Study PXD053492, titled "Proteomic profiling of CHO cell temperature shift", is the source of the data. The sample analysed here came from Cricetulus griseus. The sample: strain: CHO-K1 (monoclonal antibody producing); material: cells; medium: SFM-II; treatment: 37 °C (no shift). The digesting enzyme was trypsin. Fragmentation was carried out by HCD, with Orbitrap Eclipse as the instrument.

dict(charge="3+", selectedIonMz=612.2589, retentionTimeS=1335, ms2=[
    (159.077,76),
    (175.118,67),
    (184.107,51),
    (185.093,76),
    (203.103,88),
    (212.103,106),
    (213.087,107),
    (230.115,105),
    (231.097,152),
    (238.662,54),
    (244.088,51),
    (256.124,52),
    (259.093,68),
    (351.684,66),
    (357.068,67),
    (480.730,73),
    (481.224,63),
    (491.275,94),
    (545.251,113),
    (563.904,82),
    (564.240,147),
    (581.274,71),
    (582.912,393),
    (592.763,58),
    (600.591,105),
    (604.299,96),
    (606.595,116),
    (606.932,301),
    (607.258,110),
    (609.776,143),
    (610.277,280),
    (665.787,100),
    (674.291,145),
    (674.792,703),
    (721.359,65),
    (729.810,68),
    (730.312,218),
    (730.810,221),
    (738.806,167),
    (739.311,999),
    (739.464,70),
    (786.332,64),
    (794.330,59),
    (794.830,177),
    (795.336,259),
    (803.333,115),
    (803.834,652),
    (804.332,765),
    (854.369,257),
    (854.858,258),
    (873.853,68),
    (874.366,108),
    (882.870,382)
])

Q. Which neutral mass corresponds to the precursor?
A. 1833.755 Da, found by subtracting 1.00728 from the m/z and multiplying the difference by 3.

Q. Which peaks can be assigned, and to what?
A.
175.118 y1
351.684 y5^2+
480.730 y7^2+
545.251 y8^2+
609.776 y9^2+
674.291 y10^2+
738.806 y11^2+
803.333 y12^2+
230.115 b3
665.787 y10-NH3^2+
729.810 y11-H2O^2+
730.312 y11-NH3^2+
794.330 y12-H2O^2+
794.830 y12-NH3^2+
873.853 y14-NH3^2+
212.103 b3-H2O
606.595 precursor-NH3^3+
730.810 y11-NH3^2+ M+1
795.336 y12-NH3^2+ M+1

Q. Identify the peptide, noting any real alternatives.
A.
1. AGTEEEEEEEEQNRR: 99%

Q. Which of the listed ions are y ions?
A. y1, y5, y7, y8, y9, y10, y11 and y12.

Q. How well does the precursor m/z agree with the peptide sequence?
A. m/z calculated: 612.2610. Resulting error: -3.5 ppm.

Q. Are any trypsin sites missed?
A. 1, after R14.

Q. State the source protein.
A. Proteasome assembly chaperone 1 (Psmg1, G3I054), residues 16 to 30; it is shared, with other genes numbering 2.